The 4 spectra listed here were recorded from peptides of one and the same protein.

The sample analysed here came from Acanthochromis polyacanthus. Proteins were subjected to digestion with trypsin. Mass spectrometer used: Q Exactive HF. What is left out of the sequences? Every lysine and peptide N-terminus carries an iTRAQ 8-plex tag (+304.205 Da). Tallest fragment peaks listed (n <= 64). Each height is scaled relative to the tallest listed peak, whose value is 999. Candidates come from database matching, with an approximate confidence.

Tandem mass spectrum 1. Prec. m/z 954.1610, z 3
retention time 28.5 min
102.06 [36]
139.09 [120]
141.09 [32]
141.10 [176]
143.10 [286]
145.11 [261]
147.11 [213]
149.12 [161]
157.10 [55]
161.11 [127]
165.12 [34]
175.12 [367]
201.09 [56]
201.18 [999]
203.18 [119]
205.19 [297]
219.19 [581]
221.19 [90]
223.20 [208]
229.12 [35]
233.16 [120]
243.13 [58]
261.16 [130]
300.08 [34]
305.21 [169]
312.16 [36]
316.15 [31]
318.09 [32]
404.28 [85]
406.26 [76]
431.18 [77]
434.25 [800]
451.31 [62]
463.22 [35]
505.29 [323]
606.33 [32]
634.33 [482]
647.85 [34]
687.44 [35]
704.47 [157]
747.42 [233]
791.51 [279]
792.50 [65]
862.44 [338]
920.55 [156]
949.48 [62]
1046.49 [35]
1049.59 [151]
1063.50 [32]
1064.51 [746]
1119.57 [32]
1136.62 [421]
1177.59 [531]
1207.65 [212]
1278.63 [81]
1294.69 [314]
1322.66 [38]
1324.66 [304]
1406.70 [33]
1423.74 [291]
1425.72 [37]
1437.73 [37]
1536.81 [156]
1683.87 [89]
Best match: EAELDSDLFIESASEESPKR (confidence 0.99)
Fragment ions: 102.06 = imm E, 175.12 = y1, 201.09 = int. AE, 229.12 = int. LD, 233.16 = int. LF-CO, 243.13 = int. EL, 261.16 = int. LF, 300.08 = int. DSD-H2O, 305.21 = intact tag, 316.15 = int. LDS, 318.09 = int. DSD, 406.26 = a1, 431.18 = int. LDSD, 434.25 = b1, 463.22 = int. SDLF, 505.29 = b2, 606.33 = a3, 634.33 = b3, 647.85 = y9^2, 687.44 = y3-NH3, 704.47 = y3, 747.42 = b4, 791.51 = y4, 862.44 = b5, 920.55 = y5, 949.48 = b6, 1046.49 = b7-H2O, 1049.59 = y6, 1064.51 = b7, 1136.62 = y7, 1177.59 = b8, 1207.65 = y8, 1294.69 = y9, 1324.66 = b9, 1406.70 = y10-NH3, 1423.74 = y10, 1437.73 = b10, 1536.81 = y11, 1683.87 = y12

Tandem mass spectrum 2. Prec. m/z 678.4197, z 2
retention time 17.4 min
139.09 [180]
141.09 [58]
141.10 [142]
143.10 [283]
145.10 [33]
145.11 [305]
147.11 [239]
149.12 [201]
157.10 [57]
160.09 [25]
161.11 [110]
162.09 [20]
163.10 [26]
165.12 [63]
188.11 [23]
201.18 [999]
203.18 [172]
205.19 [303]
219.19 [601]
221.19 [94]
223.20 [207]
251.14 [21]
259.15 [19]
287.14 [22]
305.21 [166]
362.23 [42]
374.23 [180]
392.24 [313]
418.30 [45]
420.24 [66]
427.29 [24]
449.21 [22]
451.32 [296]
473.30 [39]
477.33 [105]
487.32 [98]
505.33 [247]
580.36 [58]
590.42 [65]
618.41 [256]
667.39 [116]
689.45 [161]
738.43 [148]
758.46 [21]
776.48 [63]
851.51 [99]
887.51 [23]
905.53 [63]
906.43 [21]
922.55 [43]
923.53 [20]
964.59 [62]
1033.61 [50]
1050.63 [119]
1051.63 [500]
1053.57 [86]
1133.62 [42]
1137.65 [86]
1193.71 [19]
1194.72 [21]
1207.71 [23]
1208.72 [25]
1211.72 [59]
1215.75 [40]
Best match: SLLASEK (confidence 0.99)
Fragment ions: 305.21 = intact tag, 392.24 = b1, 451.32 = y1, 477.33 = a2, 487.32 = b2-H2O, 505.33 = b2, 580.36 = y2, 590.42 = a3, 618.41 = b3, 667.39 = y3, 689.45 = b4, 738.43 = y4, 758.46 = b5-H2O, 776.48 = b5, 851.51 = y5, 887.51 = b6-H2O, 905.53 = b6, 964.59 = y6

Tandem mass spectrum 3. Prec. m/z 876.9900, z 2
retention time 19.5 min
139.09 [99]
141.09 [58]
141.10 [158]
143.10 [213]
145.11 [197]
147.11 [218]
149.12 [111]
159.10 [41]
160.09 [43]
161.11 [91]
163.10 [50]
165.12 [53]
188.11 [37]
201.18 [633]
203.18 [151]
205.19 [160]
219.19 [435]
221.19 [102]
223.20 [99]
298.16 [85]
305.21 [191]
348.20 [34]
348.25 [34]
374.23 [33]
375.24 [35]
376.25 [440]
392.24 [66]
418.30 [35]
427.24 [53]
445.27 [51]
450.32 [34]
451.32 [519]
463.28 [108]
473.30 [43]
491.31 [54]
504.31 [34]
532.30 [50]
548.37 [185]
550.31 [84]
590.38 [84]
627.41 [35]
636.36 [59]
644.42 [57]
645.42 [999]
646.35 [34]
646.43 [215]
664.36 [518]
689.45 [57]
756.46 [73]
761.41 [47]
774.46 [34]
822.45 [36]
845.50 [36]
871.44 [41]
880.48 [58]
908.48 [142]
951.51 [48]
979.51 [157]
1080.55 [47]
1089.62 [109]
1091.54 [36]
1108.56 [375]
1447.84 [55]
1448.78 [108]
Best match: ASSNPFAEPPK (confidence 0.99)
Fragment ions: 305.21 = intact tag, 348.25 = a1, 376.25 = b1, 445.27 = b2-H2O, 451.32 = y1, 463.28 = b2, 532.30 = b3-H2O, 548.37 = y2, 550.31 = b3, 627.41 = y3-H2O, 636.36 = a4, 645.42 = y3, 646.35 = b4-H2O, 664.36 = b4, 756.46 = y4-H2O, 761.41 = b5, 774.46 = y4, 845.50 = y5, 880.48 = a6, 908.48 = b6, 951.51 = a7, 979.51 = b7, 1089.62 = y7, 1091.54 = b8-NH3, 1108.56 = b8

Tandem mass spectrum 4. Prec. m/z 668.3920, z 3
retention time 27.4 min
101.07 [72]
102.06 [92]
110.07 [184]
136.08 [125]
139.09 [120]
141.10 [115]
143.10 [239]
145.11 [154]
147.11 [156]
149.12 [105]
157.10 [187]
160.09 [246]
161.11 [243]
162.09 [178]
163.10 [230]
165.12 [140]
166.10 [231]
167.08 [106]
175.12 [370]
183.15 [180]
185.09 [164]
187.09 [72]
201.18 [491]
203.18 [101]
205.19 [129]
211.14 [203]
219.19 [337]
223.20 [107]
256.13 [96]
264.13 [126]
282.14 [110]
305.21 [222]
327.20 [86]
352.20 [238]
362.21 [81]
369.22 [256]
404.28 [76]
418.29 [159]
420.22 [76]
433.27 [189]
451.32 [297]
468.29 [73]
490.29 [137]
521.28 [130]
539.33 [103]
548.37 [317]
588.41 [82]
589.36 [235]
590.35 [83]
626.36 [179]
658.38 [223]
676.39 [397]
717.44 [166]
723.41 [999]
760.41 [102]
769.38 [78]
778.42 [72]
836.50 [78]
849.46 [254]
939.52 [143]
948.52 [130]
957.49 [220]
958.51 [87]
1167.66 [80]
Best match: QGVSPPSPLIPSAVPPR (confidence 0.99)
Fragment ions: 101.07 = imm Q, 175.12 = y1, 256.13 = int. PSA, 264.13 = int. SPP-H2O, 282.14 = int. SPP, 305.21 = intact tag, 352.20 = y3-NH3, 362.21 = y7^2, 369.22 = y3, 433.27 = b1, 468.29 = y4, 490.29 = b2, 539.33 = y5, 589.36 = b3, 626.36 = y6, 658.38 = b4-H2O, 676.39 = b4, 723.41 = y7, 836.50 = y8, 939.52 = b7-H2O, 1167.66 = b9

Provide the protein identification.
Reticulon (A0A3Q1F6M1).

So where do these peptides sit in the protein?
SLLASEK (154-160), ASSNPFAEPPK (373-383), EAELDSDLFIESASEESPKR (425-444), QGVSPPSPLIPSAVPPR (453-469).

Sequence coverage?
55 of 735 residues, which is 7%.